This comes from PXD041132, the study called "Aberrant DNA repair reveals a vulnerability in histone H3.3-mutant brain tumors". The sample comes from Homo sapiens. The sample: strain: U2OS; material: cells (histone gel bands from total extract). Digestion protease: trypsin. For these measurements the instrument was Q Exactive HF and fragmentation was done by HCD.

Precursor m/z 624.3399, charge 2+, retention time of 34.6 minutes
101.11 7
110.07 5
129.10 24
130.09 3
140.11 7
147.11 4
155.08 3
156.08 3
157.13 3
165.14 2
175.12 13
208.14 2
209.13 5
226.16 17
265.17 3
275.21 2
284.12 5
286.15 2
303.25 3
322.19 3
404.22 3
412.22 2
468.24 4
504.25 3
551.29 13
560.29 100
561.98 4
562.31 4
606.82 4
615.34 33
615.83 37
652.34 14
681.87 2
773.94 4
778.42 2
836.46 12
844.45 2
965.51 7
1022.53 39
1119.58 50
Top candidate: QTAHLTRHQR
Conf.: 65%
Other contenders: n/a
Neutral mass: 1246.665 Da
Fragment annotation: 615.83 prec-NH3^2, 615.34 prec-H2O^2, 652.34 b6, 551.29 b5, 175.12 y1, 110.07 imm H, 284.12 b3-NH3, 322.19 int(AHL), 286.15 y2-NH3